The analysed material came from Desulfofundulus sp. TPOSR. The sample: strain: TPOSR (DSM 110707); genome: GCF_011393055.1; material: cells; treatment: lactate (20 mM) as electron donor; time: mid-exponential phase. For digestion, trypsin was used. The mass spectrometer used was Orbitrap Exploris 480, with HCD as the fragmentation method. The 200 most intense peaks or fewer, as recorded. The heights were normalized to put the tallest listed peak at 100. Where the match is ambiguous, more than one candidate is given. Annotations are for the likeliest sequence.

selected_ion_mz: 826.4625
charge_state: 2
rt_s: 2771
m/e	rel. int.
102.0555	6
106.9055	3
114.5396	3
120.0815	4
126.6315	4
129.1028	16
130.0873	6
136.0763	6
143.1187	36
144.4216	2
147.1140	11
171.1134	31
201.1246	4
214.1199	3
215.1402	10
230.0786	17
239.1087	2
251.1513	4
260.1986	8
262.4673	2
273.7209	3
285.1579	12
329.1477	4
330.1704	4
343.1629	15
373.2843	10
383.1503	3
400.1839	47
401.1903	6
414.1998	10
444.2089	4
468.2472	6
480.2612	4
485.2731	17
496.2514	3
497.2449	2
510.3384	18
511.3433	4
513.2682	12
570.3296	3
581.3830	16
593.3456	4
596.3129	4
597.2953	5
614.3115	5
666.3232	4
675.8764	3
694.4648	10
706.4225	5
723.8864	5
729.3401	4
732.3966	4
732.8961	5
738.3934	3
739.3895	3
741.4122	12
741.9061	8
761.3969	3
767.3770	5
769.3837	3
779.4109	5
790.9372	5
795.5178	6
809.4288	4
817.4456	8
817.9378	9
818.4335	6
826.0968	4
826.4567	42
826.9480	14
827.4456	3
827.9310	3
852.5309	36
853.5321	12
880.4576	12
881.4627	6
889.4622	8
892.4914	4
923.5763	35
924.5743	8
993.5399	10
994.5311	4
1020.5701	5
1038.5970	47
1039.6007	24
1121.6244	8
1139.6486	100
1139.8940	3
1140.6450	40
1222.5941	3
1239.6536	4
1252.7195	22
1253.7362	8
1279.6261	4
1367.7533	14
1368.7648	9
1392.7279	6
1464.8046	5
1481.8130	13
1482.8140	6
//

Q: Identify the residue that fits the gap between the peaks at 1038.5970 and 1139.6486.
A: Measured gap 101.0516 versus residue mass 101.0477: a match to threonine (T).

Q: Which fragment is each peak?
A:
129.1028  y1-H2O
130.0873  y1-NH3
143.1187  a2
147.1140  y1
171.1134  b2
214.1199  internal VN
215.1402  internal LT
230.0786  internal ND
251.1513  internal HL
260.1986  y2
285.1579  b3
329.1477  internal VND
330.1704  internal DLT
343.1629  internal NDL
373.2843  y3
383.1503  b4-NH3
400.1839  b4
401.1903  b4 iso1
444.2089  internal NDLT
485.2731  a5
496.2514  b5-NH3
510.3384  y4
511.3433  y4 iso1
513.2682  b5
570.3296  y11^2
581.3830  y5
596.3129  b6-H2O
597.2953  b6-NH3
614.3115  b6
675.8764  y13-NH3^2
694.4648  y6
729.3401  b7
732.3966  y14-H2O^2
732.8961  y14-NH3^2
741.4122  y14^2
790.9372  y15^2
795.5178  y7
817.4456  parent-H2O^2
826.4567  parent^2
852.5309  y8
853.5321  y8 iso1
923.5763  y9
924.5743  y9 iso1
1020.5701  y10-H2O
1038.5970  y10
1039.6007  y10 iso1
1121.6244  y11-H2O
1139.6486  y11
1140.6450  y11 iso1
1252.7195  y12
1279.6261  b13
1367.7533  y13
1368.7648  y13 iso1
1392.7279  b14
1464.8046  y14-NH3
1481.8130  y14
1482.8140  y14 iso1

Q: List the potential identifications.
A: AVNDLTDAGTLAHLLK, confident

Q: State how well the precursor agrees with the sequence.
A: From the calculated m/z, 826.4543, an error of +9.9 ppm follows.